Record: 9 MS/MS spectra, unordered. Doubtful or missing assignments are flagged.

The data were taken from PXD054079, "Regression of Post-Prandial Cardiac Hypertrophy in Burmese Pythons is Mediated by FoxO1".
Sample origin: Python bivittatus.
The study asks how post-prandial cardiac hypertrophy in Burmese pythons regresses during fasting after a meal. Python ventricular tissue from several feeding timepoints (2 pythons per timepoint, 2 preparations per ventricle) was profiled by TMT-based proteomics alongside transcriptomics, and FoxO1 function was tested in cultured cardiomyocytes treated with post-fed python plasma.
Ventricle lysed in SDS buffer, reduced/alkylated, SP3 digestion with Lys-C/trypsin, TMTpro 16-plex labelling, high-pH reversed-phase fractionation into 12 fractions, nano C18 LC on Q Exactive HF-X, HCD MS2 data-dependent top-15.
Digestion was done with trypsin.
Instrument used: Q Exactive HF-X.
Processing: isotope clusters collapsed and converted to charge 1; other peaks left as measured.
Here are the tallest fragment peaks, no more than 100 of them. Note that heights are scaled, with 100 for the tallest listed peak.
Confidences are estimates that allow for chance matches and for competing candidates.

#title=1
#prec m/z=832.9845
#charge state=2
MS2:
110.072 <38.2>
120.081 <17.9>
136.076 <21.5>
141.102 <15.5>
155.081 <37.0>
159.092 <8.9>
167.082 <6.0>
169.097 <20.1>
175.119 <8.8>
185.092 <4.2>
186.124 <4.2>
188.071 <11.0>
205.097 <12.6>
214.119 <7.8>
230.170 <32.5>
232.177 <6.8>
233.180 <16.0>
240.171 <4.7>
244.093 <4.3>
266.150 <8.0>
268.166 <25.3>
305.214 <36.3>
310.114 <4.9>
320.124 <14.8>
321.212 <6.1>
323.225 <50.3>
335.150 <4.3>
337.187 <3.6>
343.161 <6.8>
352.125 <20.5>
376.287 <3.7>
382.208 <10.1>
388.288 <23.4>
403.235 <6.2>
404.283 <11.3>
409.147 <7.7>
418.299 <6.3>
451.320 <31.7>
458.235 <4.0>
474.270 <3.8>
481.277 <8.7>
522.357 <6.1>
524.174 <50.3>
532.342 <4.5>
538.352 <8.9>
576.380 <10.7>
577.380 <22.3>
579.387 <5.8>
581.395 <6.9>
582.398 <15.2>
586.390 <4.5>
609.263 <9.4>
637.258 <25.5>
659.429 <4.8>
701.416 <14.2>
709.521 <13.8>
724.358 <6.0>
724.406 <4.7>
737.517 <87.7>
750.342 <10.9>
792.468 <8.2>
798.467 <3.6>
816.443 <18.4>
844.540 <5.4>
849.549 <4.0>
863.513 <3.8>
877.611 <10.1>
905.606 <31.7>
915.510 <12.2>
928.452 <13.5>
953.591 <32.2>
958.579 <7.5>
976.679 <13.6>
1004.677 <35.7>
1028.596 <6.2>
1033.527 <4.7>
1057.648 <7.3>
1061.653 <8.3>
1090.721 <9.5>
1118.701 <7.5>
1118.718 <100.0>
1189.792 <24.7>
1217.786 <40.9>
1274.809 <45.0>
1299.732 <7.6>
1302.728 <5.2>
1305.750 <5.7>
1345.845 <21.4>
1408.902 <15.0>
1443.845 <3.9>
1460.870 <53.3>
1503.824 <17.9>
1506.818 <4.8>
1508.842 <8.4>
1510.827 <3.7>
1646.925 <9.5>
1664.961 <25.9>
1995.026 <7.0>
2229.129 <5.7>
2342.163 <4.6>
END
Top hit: [TMTpro]-K[TMTpro]PAVNVGADW
P(correct): 99%
Fragment assignments: 205.097 y_1 | 320.124 y_2 | 928.452 y_9 | 737.517 b_1 | 905.606 b_3 | 1004.677 b_4 | 1118.718 b_5 | 1217.786 b_6 | 1274.809 b_7 | 1345.845 b_8 | 1460.870 b_9 | 1443.845 b_9-NH3 | 709.521 a_1 | 877.611 a_3 | 976.679 a_4 | 1090.721 a_5 | 1189.792 a_6 | 1664.961 precursor | 244.093 internal-GAD | 268.166 internal-PAV | 343.161 internal-VGAD | 382.208 internal-PAVN | 481.277 internal-PAVNV | 159.092 immonium W | 305.214 whole tag

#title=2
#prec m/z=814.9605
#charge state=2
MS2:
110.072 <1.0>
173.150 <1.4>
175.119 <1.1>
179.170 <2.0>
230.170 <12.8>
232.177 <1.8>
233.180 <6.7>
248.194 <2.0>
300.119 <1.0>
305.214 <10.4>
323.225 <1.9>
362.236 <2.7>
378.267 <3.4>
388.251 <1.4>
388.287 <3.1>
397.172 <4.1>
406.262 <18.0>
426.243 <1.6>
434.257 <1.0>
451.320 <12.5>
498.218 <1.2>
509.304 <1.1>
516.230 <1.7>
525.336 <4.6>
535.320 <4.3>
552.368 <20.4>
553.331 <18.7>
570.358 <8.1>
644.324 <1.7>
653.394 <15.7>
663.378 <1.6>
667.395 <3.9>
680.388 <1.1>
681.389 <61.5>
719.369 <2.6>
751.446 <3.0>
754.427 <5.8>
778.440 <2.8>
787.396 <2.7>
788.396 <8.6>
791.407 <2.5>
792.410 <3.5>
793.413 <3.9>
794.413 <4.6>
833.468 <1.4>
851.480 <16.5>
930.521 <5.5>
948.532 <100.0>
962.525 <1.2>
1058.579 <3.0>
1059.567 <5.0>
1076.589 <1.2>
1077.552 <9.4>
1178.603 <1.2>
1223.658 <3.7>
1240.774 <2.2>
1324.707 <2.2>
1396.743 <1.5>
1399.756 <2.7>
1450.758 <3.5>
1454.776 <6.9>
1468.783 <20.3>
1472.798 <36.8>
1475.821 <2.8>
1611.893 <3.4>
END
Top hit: [TMTpro]-TFQPPSDTK[TMTpro]
P(correct): 99%
Fragment assignments: 451.320 y_1 | 552.368 y_2 | 667.395 y_3 | 754.427 y_4 | 851.480 y_5 | 426.243 y_5++ | 948.532 y_6 | 1076.589 y_7 | 1223.658 y_8 | 406.262 b_1 | 553.331 b_2 | 681.389 b_3 | 778.440 b_4 | 962.525 b_6 | 1077.552 b_7 | 1178.603 b_8 | 833.468 y_5-H2O | 930.521 y_6-H2O | 1058.579 y_7-H2O | 1059.567 y_7-NH3 | 535.320 b_2-H2O | 663.378 b_3-H2O | 378.267 a_1 | 525.336 a_2 | 653.394 a_3 | 300.119 internal-PSD | 397.172 internal-PPSD | 498.218 internal-PPSDT | 305.214 whole tag

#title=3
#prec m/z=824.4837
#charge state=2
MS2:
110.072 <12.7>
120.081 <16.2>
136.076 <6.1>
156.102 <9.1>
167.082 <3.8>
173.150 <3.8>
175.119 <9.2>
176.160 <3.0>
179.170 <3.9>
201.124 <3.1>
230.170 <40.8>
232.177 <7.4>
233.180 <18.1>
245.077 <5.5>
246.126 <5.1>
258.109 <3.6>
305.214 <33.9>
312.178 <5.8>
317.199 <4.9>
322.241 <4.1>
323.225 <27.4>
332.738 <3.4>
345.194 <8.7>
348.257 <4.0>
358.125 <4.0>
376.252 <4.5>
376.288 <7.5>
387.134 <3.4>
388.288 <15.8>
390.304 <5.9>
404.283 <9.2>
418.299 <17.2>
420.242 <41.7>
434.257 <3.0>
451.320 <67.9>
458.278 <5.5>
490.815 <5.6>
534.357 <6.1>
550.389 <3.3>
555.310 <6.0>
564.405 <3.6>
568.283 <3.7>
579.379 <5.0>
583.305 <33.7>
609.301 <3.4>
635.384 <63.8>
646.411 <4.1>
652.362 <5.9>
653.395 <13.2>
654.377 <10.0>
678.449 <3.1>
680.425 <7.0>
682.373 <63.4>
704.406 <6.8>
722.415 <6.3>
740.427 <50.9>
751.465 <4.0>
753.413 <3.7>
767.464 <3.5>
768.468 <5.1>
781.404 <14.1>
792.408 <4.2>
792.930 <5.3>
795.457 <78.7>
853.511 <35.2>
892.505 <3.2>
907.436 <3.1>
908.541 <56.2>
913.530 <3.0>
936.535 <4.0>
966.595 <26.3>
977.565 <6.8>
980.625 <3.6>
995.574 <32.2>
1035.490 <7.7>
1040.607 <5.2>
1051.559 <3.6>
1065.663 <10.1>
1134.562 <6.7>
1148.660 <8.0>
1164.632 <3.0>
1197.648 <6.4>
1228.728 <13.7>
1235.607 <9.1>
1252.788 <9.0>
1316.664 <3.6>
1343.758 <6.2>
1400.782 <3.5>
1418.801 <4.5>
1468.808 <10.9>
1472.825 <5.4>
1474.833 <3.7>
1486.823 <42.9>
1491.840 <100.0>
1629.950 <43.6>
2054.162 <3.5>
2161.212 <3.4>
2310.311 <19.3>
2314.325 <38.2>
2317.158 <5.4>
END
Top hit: [TMTpro]-DYVIISW[Oxidation]K[TMTpro]
P(correct): 90%
Fragment assignments: 451.320 y_1 | 653.395 y_2 | 740.427 y_3 | 853.511 y_4 | 966.595 y_5 | 1065.663 y_6 | 1228.728 y_7 | 420.242 b_1 | 583.305 b_2 | 682.373 b_3 | 795.457 b_4 | 908.541 b_5 | 995.574 b_6 | 1197.648 b_7 | 635.384 y_2-H2O | 722.415 y_3-H2O | 977.565 b_6-H2O | 555.310 a_2 | 654.377 a_3 | 767.464 a_4 | 201.124 internal-IS | 136.076 immonium Y | 305.214 whole tag

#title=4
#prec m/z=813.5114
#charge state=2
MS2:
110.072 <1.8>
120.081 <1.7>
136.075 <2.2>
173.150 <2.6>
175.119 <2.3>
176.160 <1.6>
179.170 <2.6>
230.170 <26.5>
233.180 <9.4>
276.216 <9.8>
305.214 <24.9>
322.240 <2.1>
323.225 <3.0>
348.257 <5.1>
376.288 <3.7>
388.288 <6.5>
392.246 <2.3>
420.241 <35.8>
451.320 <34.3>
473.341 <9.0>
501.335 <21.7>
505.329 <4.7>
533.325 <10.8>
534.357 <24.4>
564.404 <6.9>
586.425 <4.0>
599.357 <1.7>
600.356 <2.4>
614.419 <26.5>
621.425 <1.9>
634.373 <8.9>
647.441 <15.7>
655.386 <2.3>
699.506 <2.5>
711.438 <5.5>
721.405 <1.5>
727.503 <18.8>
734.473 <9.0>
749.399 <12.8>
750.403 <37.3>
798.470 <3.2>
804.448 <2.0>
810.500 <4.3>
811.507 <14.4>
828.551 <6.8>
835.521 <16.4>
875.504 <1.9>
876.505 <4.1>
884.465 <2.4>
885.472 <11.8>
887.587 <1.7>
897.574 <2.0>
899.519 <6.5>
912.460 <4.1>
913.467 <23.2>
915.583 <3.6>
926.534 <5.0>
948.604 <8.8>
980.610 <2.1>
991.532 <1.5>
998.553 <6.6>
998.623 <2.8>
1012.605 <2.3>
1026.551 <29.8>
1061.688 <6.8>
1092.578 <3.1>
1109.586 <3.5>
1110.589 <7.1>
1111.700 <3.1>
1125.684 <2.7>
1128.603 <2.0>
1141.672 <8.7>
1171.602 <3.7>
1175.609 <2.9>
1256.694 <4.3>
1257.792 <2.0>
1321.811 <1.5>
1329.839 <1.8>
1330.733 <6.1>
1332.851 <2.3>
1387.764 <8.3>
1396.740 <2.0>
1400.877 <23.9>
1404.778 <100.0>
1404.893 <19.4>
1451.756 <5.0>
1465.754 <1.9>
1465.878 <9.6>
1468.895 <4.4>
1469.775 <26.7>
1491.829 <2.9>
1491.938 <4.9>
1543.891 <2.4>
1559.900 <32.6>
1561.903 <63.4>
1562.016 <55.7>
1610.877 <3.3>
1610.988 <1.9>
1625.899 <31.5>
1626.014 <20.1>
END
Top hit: [TMTpro]-PVLITSM[Oxidation]LK[TMTpro]
P(correct): 90%
Fragment assignments: 451.320 y_1 | 564.404 y_2 | 711.438 y_3 | 798.470 y_4 | 899.519 y_5 | 1012.605 y_6 | 1125.684 y_7 | 501.335 b_2 | 614.419 b_3 | 727.503 b_4 | 828.551 b_5 | 915.583 b_6 | 647.441 y_3-CH4SO | 734.473 y_4-CH4SO | 835.521 y_5-CH4SO | 948.604 y_6-CH4SO | 1061.688 y_7-CH4SO | 897.574 b_6-H2O | 998.623 b_7-CH4SO | 1111.700 b_8-CH4SO | 473.341 a_2 | 586.425 a_3 | 699.506 a_4 | 887.587 a_6 | 1626.014 precursor | 305.214 whole tag

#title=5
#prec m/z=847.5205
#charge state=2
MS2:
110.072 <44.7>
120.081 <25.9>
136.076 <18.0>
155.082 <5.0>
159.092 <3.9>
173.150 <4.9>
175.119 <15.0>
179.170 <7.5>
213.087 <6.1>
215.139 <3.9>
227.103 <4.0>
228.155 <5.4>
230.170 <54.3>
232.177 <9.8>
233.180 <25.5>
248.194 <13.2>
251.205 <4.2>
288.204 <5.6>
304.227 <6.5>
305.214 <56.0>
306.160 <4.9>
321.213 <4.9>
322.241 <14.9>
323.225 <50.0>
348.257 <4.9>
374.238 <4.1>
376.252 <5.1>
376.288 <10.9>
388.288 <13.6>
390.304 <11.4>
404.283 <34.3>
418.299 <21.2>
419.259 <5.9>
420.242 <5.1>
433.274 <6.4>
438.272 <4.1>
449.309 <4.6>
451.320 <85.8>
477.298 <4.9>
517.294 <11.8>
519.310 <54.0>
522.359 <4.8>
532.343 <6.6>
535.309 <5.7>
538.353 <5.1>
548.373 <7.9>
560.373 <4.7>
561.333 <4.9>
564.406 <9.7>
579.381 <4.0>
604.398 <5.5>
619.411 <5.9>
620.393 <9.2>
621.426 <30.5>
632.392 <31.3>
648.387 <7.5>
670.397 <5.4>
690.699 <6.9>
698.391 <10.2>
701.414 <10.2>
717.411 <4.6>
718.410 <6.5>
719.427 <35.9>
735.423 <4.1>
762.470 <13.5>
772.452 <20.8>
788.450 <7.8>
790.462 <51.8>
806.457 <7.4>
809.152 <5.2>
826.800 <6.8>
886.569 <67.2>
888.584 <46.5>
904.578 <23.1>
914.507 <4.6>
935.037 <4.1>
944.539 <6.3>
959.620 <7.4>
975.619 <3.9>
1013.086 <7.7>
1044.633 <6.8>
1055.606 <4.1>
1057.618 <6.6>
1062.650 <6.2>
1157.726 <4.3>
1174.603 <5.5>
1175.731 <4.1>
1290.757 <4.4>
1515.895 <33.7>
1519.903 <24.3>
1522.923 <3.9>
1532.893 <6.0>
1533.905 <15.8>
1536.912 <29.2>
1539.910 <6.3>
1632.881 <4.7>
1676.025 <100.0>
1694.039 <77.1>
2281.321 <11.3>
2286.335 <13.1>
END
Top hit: [TMTpro]-VDISAP[Oxidation]GIGLK[TMTpro]
P(correct): 50%
Lower-ranked matches: another sequence or form 50%
Fragment assignments: 451.320 y_1 | 564.406 y_2 | 621.426 y_3 | 904.578 y_6 | 975.619 y_7 | 1062.650 y_8 | 1175.731 y_9 | 1290.757 y_10 | 404.283 b_1 | 519.310 b_2 | 632.392 b_3 | 719.427 b_4 | 790.462 b_5 | 1044.633 y_8-H2O | 1157.726 y_9-H2O | 701.414 b_4-H2O | 772.452 b_5-H2O | 1055.606 b_8-H2O | 376.288 a_1 | 604.398 a_3 | 762.470 a_5 | 1694.039 precursor | 305.214 whole tag

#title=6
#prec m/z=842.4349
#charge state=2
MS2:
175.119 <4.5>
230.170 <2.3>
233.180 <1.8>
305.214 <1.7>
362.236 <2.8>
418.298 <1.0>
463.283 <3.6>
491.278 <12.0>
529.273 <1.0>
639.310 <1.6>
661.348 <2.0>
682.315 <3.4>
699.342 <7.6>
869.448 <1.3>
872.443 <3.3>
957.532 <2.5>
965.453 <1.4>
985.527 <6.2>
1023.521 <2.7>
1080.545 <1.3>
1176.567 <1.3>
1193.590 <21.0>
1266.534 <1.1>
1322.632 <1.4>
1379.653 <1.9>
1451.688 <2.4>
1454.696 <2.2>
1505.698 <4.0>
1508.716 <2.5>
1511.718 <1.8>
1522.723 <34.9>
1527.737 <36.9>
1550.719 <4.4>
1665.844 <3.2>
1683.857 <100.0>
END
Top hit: [TMTpro]-GEP[Oxidation]GPGGLP[Oxidation]GPAGER
P(correct): 75%
Lower-ranked matches: another sequence or form 25%
Fragment assignments: 175.119 y_1 | 529.273 y_5 | 699.342 y_7 | 869.448 y_9 | 1023.521 y_11 | 1080.545 y_12 | 1193.590 y_13 | 1322.632 y_14 | 362.236 b_1 | 491.278 b_2 | 661.348 b_4 | 872.443 b_7 | 985.527 b_8 | 682.315 y_7-NH3 | 1176.567 y_13-NH3 | 463.283 a_2 | 957.532 a_8 | 1683.857 precursor | 305.214 whole tag

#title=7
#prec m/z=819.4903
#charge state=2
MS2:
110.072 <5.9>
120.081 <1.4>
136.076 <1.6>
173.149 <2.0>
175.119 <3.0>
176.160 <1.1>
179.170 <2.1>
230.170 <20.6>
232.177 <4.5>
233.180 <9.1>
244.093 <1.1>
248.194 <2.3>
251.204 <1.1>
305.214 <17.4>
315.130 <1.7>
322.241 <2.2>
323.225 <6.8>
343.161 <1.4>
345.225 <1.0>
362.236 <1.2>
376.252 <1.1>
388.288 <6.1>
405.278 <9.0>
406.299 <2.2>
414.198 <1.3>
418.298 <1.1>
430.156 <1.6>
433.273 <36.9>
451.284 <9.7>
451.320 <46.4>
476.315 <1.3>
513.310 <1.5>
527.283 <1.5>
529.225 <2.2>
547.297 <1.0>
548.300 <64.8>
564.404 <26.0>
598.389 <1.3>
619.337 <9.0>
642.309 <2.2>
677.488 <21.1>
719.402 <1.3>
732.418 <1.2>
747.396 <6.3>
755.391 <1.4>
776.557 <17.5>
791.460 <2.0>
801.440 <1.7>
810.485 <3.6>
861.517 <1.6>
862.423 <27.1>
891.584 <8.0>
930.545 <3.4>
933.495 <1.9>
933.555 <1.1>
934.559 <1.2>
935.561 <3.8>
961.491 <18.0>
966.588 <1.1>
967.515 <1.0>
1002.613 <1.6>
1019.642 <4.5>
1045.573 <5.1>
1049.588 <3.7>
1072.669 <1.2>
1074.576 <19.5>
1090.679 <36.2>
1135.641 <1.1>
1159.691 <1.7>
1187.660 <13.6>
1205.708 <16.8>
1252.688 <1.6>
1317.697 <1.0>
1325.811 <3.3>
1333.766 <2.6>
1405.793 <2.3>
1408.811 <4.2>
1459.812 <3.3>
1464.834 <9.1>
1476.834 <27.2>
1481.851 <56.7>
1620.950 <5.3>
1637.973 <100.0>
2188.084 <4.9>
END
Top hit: [TMTpro]-QN[Deamidated]AQDVLLK[TMTpro]
P(correct): 99%
Fragment assignments: 451.320 y_1 | 564.404 y_2 | 677.488 y_3 | 776.557 y_4 | 891.584 y_5 | 1019.642 y_6 | 1090.679 y_7 | 1205.708 y_8 | 433.273 b_1 | 548.300 b_2 | 619.337 b_3 | 747.396 b_4 | 862.423 b_5 | 961.491 b_6 | 1074.576 b_7 | 1187.660 b_8 | 1002.613 y_6-NH3 | 1072.669 y_7-H2O | 405.278 a_1 | 719.402 a_4 | 933.495 a_6 | 810.485 precursor-H2O++ | 1637.973 precursor | 244.093 internal-QD | 315.130 internal-N[Deamidated]AQ | 343.161 internal-QDV | 414.198 internal-AQDV | 430.156 internal-N[Deamidated]AQD | 305.214 whole tag

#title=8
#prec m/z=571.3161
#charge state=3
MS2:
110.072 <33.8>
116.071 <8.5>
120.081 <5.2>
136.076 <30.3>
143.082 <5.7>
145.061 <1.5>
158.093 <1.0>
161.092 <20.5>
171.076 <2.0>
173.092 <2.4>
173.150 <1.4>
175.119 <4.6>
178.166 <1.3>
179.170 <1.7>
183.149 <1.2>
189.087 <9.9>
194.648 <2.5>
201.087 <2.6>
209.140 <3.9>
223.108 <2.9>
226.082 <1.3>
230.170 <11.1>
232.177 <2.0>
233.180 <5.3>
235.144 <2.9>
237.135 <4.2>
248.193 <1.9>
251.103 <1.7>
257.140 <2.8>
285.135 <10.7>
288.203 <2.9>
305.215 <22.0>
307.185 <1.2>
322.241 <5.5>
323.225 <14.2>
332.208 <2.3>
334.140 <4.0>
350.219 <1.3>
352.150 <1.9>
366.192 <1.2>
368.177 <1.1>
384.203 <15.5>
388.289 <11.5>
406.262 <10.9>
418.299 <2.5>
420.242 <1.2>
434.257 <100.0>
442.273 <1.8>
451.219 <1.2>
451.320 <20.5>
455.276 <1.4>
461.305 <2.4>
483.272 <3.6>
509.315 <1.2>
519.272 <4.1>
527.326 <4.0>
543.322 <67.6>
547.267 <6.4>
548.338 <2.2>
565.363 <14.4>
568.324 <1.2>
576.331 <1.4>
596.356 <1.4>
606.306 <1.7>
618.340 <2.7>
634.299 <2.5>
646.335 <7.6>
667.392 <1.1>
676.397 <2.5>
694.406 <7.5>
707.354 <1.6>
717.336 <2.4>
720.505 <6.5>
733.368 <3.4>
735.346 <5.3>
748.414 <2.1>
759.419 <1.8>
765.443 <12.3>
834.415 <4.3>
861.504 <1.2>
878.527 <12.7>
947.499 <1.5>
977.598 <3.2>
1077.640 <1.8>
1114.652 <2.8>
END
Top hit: TSYVFHVIAENK[TMTpro]
P(correct): 99%
Fragment assignments: 451.320 y_1 | 565.363 y_2 | 694.406 y_3 | 765.443 y_4 | 878.527 y_5 | 977.598 y_6 | 1114.652 y_7 | 189.087 b_2 | 352.150 b_3 | 451.219 b_4 | 735.346 b_6 | 368.177 b_6++ | 834.415 b_7 | 947.499 b_8 | 548.338 y_2-NH3 | 676.397 y_3-H2O | 748.414 y_4-NH3 | 861.504 y_5-NH3 | 171.076 b_2-H2O | 334.140 b_3-H2O | 717.336 b_6-H2O | 161.092 a_2 | 707.354 a_6 | 350.219 internal-HVI | 384.203 internal-VFH | 483.272 internal-VFHV | 547.267 internal-YVFH | 110.072 immonium H | 120.081 immonium F | 136.076 immonium Y | 305.215 whole tag

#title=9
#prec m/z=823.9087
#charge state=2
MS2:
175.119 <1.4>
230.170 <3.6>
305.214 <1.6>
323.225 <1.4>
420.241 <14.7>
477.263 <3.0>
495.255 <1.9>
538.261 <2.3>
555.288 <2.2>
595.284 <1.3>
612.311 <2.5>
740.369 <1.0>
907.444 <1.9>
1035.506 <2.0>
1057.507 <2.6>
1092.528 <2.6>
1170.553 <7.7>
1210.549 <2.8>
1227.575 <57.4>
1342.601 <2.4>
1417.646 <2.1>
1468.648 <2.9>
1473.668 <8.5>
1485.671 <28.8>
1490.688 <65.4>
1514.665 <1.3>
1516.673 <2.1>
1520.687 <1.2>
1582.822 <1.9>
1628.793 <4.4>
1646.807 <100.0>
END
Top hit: [TMTpro]-DGP[Oxidation]P[Oxidation]GFQGP[Oxidation]P[Oxidation]GPR
P(correct): 60%
Lower-ranked matches: [TMTpro]-DGP[Oxidation]P[Oxidation]GFQGPP[Oxidation]GP[Oxidation]R 5%; another sequence or form 35%
The site of the modification is ambiguous.
Fragment assignments (best match): 175.119 y_1 | 555.288 y_5 | 612.311 y_6 | 740.369 y_7 | 1057.507 y_10 | 1170.553 y_11 | 1227.575 y_12 | 420.241 b_1 | 477.263 b_2 | 907.444 b_6 | 1035.506 b_7 | 1092.528 b_8 | 538.261 y_5-NH3 | 595.284 y_6-NH3 | 1210.549 y_12-NH3 | 1646.807 precursor | 305.214 whole tag